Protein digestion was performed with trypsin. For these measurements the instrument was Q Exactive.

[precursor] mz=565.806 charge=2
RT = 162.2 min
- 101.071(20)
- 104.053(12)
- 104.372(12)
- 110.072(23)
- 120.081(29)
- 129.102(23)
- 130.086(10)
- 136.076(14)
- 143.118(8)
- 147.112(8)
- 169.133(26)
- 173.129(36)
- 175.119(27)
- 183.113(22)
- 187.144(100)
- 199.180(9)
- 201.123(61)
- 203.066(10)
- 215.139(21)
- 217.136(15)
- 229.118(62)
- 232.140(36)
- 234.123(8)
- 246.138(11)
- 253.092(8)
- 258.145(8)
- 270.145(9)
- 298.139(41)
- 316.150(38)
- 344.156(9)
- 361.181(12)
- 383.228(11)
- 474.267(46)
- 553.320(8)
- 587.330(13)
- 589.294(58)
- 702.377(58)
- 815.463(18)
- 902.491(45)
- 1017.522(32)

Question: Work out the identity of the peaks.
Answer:
- y1, 175.119
- a2, 201.123
- int DS, 203.066
- b2, 229.118
- y2, 232.140
- b3-H2O, 298.139
- b3, 316.150
- y3-NH3, 344.156
- y3, 361.181
- y4, 474.267
- y5, 589.294
- y6, 702.377
- y7, 815.463
- y8, 902.491
- y9, 1017.522

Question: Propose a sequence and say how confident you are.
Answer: IDSLLDIEGR - secure, 99%